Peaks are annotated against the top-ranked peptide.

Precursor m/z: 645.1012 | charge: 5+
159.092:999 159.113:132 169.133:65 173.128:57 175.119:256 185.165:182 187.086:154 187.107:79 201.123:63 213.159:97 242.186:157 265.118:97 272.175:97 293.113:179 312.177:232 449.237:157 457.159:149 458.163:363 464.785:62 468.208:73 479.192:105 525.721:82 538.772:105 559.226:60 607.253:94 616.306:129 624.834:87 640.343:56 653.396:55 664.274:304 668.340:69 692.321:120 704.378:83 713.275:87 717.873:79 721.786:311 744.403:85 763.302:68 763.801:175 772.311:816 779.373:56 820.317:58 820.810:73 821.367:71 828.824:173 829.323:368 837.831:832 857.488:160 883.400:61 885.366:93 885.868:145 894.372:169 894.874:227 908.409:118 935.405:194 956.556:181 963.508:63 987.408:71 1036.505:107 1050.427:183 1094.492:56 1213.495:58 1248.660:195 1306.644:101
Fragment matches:
m/z 175.119: y1 +R
m/z 312.177: y2 +H
m/z 449.237: y3 +H
m/z 692.321: y5 +NE
m/z 821.367: y6 +E
m/z 935.405: y7 +N
m/z 468.208: y7^2
m/z 1050.427: y8 +D
m/z 525.721: y8^2
m/z 1213.495: y9 +Y
m/z 607.253: y9^2
m/z 664.274: y10^2 +N
m/z 721.786: y11^2 +D
m/z 772.311: y12^2 +T
m/z 837.831: y13^2 +M
m/z 894.372: y14^2 +L
m/z 987.408: y15^2 +W
m/z 213.159: b2 +VL
m/z 653.396: b7
m/z 857.488: b9 +FG
m/z 956.556: b10 +V
m/z 1248.660: b12 +YE
m/z 624.834: b12^2
m/z 717.873: b13^2 +W
m/z 713.275: y11-17^2
m/z 763.302: y12-18^2
m/z 763.801: y12-17^2
m/z 828.824: y13-18^2
m/z 829.323: y13-17^2
m/z 885.366: y14-18^2
m/z 185.165: a2
m/z 242.186: internal LK
m/z 265.118: internal YE-28
m/z 293.113: internal YE
m/z 479.192: internal YEW
m/z 159.092: immonium W
m/z 885.868: y14-18^2 isotope
m/z 894.874: y14^2 isotope
Sequence: VLKPGGTFGVYEWLMTDNYDNENEHHR - 0.99
Modifications: none | Mass error: +0.7 ppm | Backbone bonds with an ion: 18 of 26 | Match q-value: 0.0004 | Order not shown by the fragments: V1-L2, K3-T7, F8-G9, Y11-E12, N23-E24

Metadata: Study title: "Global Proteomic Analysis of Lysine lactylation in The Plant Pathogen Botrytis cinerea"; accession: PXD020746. The sample: organism: Botrytis cinerea; strain: B05.10; material: mycelium; genotype: wild type; medium: YEPD; extract: anti-lactyllysine enriched tryptic peptides. Protease: trypsin. Run on Q Exactive HF, fragmented with HCD.